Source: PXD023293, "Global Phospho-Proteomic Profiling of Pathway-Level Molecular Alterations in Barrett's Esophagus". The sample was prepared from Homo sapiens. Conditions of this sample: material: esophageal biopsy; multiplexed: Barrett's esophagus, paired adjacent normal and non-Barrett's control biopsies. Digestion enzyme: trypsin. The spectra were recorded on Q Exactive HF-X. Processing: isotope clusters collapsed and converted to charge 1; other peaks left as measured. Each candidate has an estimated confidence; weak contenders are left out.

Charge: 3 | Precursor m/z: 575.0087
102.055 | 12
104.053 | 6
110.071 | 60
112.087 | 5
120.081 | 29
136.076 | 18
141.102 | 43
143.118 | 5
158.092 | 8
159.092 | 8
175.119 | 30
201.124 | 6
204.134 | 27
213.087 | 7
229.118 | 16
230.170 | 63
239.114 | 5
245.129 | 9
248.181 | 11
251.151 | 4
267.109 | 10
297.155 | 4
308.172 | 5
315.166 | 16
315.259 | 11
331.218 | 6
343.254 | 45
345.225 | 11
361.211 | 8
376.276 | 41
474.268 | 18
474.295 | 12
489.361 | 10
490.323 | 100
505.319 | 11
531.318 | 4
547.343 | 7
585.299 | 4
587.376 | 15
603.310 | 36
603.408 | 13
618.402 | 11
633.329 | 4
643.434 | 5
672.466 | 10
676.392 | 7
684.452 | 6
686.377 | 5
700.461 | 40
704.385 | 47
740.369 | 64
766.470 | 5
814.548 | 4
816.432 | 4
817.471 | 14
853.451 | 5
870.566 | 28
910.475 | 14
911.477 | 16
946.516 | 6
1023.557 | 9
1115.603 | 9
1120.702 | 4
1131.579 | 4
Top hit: [TMT6plex]-IFPLLGLHEEGLR
Chance of being right: 0.99
Formula: C78[13C]4H132N19[15N]O20 | Explained intensity: 60% | Cleavages seen: 11 of 12 | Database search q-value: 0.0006 | Protein: Conserved oligomeric Golgi complex subunit 4 (COG4, Q9H9E3) | Protein positions: 221-233 | Protein's organism: Homo sapiens | Precursor neutral mass: 1722.004 Da | Stretches of unproven order: G11-L12
Peak assignments: 102.055: imm(E), 110.071: imm(H), 112.087: imm(R-NH3), 120.081: imm(F), 158.092: y1-NH3, 175.119: y1, 230.170: intact tag, 239.114: int(HE-CO), 245.129: int(FP), 251.151: int(LH), 267.109: int(HE), 308.172: int(GLH), 315.259: a1, 343.254: b1, 345.225: y3, 474.268: y4, 490.323: b2, 585.299: y5-H2O, 587.376: b3, 603.310: y5, 672.466: a4, 700.461: b4, 740.369: y6, 853.451: y7, 870.566: b6, 910.475: y8, 1023.557: y9, 1120.702: b8